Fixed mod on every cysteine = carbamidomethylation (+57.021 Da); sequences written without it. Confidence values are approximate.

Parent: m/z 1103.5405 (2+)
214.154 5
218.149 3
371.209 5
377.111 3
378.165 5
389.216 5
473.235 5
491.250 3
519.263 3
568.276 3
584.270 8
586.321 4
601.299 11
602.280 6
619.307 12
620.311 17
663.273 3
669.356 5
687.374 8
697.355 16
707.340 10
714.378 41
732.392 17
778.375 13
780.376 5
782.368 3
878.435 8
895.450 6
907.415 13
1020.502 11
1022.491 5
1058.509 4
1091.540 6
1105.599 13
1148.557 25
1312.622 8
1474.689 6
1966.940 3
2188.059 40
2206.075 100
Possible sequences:
  QIFETIYYGALEASCELAK - very high, 99%
PTMs: only the fixed ones
Monoisotopic mass: 2205.0664 Da
Intensity explained: 72%
From protein: Ribonucleoside-diphosphate reductase large subunit (Rrm1, P07742)
Location: 530-548
Taxon: Mus musculus
Observed mass: 2205.066 Da
Annotation:
ion	m/z
a2	214.15
y2	218.15
b3-H2O	371.21
int SCE	377.11
int FET	378.17
b3	389.22
int IFET	491.25
b5-H2O	601.30
b5-NH3	602.28
b5	619.31
y5	620.31
y6	707.34
b6-H2O	714.38
b6	732.39
y7	778.38
b7-NH3	878.44
b7	895.45
y8	907.42
y9	1020.50
b8	1058.51
y10	1091.54
y11	1148.56
y13	1474.69
parent	2206.08

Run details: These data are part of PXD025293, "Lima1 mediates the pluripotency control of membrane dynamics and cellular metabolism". The sample was obtained from Mus musculus. Recorded for this sample: treatment: proximity-dependent biotinylation of Lima1 interactors; extract: anti-biotin antibody enrichment of biotinylated peptides. Peptides were generated by digestion with trypsin. The data come from timsTOF Pro. Processing: isotope clusters collapsed and converted to charge 1; other peaks left as measured.